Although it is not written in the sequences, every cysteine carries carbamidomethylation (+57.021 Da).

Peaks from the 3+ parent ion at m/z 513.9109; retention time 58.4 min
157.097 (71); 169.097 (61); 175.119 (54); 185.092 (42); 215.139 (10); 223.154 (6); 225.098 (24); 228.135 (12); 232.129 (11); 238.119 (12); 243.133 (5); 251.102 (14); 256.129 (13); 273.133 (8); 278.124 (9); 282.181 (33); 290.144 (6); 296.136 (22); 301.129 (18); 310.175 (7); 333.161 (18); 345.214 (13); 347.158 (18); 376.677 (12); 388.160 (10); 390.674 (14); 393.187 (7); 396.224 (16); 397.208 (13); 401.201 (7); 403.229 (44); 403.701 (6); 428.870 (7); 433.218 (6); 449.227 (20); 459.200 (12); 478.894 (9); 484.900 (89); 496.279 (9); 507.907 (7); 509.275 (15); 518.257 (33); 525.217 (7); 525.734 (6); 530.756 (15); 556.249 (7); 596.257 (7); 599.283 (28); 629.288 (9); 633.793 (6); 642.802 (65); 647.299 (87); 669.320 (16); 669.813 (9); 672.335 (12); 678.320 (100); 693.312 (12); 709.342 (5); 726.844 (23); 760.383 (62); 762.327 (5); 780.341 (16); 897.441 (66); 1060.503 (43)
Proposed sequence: SPASHYHIEDLDR (confident, 99%)
Chemical formula: C66H98N20O23; Error: -0.3 ppm; Intensity explained: 83%; Cleavages seen: 12 of 12; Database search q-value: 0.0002; Source protein: Dihydroxy-acid dehydratase (ilvD, O67009); Taxon: Aquifex aeolicus; Neutral mass: 1538.711 Da; Stretches of unproven order: none
Peak labels: {"a2": 157.097, "internal PA": 169.097, "y1": 175.119, "b2": 185.092, "internal IE-CO": 215.139, "internal SH": 225.098, "a3": 228.135, "b3-H2O": 238.119, "internal IE": 243.133, "b3": 256.129, "internal HY-CO": 273.133, "internal ASH-H2O": 278.124, "y2": 290.144, "internal ASH": 296.136, "internal HY": 301.129, "internal SHY": 388.160, "b7²⁺": 390.674, "internal PASH": 393.187, "y3": 403.229, "y10³⁺": 428.870, "y7²⁺": 449.227, "internal ASHY": 459.200, "y12³⁺": 484.900, "p-H2O³⁺": 507.907, "y4": 518.257, "internal SHYH": 525.217, "y8²⁺": 530.756, "internal PASHY": 556.249, "y9²⁺": 599.283, "y5-H2O": 629.288, "y10-H2O²⁺": 633.793, "y10²⁺": 642.802, "y5": 647.299, "y11-H2O²⁺": 669.320, "y11-NH3²⁺": 669.813, "y11²⁺": 678.320, "internal PASHYH": 693.312, "y12²⁺": 726.844, "y6": 760.383, "b7-H2O": 762.327, "b7": 780.341, "y7": 897.441, "y8": 1060.503}

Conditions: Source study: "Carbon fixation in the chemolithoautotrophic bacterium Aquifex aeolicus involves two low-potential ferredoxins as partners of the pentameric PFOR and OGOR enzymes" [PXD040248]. Biological source: Aquifex aeolicus. Digestion protease: trypsin. Which instrument and fragmentation? Q Exactive and HCD.